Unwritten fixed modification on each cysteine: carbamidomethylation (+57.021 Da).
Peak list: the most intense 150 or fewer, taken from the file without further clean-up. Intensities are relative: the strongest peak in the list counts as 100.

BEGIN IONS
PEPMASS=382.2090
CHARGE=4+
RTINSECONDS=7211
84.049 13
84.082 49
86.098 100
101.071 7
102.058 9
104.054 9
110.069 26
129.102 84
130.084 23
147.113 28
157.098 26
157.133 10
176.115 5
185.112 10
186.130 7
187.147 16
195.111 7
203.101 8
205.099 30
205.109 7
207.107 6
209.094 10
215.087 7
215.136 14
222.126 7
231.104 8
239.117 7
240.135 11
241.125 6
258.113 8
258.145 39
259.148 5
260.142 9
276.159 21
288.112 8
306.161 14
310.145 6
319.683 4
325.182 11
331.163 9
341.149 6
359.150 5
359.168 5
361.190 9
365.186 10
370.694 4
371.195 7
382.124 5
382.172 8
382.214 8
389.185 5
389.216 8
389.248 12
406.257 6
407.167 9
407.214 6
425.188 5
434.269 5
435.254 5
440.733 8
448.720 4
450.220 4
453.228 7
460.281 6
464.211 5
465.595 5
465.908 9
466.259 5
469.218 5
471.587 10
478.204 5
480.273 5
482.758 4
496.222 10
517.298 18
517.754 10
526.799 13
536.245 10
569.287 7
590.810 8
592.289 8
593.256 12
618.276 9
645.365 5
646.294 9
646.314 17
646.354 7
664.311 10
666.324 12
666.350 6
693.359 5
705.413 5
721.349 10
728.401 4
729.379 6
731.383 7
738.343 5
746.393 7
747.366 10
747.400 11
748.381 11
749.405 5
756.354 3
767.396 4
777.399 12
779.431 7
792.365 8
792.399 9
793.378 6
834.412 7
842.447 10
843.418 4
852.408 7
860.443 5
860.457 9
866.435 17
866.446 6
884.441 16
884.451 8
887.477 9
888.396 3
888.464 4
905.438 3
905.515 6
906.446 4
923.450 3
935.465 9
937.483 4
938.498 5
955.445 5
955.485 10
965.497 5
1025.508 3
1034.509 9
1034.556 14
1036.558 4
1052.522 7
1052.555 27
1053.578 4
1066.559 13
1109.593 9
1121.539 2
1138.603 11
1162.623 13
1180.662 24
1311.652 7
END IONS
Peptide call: LTMKPAHTEGAIEK (99%)
Bond coverage: 13 of 13
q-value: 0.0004
Measured neutral mass: 1524.807 Da
Assignments: immonium K-NH3 (84.08); immonium L/I (86.10); immonium E (102.06); immonium M (104.05); immonium H (110.07); y1-H2O (129.10); y1-NH3 (130.08); y1 (147.11); a2 (187.15); b2 (215.14); y4-NH3^2 (222.13); EGA internal (258.11); y2-H2O (258.15); y2-H2O isotope (259.15); y2 (276.16); PAH internal (306.16); TMK internal (361.19); y7-H2O^2 (365.19); EGAI internal (371.20); precursor^4 (382.21); y3 (389.25); b8^2 (440.73); y4 (460.28); y13^3 (471.59); y5 (517.30); y10-H2O^2 (517.75); PAHTE internal (536.25); b11^2 (569.29); y11^2 (590.81); y6 (646.35); y7-H2O (729.38); y7 (747.40); b7 (779.43); y8-H2O (866.44); y8 (884.45); y9-H2O (937.48); y9-NH3 (938.50); y9 (955.49); y10-H2O (1034.51); y10 (1052.52); b10 (1066.56); y11-H2O (1162.62); y11 (1180.66); y12 (1311.65)

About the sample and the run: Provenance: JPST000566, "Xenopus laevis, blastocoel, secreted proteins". The material is from Xenopus laevis. Digestion was done with trypsin.